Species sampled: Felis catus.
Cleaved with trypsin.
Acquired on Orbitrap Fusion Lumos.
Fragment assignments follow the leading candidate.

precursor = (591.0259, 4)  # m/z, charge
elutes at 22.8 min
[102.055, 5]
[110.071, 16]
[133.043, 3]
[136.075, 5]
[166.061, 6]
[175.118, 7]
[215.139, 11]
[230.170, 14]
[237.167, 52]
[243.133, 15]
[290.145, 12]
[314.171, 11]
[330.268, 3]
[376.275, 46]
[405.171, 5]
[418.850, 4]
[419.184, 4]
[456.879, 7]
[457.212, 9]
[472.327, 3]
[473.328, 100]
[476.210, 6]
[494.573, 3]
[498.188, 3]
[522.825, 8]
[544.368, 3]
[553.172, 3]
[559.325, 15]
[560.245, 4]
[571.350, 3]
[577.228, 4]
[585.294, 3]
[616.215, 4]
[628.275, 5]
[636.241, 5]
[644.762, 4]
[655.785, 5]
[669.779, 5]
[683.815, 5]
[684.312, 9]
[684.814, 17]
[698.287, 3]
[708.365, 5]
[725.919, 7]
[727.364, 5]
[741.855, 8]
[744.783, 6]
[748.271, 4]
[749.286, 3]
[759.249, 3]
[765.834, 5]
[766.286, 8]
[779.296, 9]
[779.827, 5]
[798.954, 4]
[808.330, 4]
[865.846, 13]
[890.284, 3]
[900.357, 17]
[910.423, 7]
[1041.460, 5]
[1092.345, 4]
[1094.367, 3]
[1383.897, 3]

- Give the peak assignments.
  376.275 [y1 +K[TMT6plex]]; 473.328 [y2 +P]; 237.167 [y2^2]; 544.368 [y3 +A]; 243.133 [b2 +LE]; 314.171 [b3 +A]; 708.365 [b7]; 910.423 [b9 +SD]; 1041.460 [b10 +M]; 669.779 [b12^2 +HC[Carbamidomethyl]]; 698.287 [b13^2 +G]; 779.827 [b14^2 +Y]; 808.330 [b15^2 +G]; 865.846 [b16^2 +D]; 900.357 [b17-H2O^2]; 215.139 [a2]; 102.055 [immonium E]; 110.071 [immonium H]; 133.043 [immonium C(cam)]; 136.075 [immonium Y]; 230.170 [whole tag]

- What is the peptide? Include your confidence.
  LEAVSHASDMHC[Carbamidomethyl]GYGDSAPK[TMT6plex] (secure, 99%)

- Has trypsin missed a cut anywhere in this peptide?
  None present.

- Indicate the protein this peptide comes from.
  Adenylyl cyclase-associated protein (CAP1, A0ABI8AJ08), residues 22 to 41.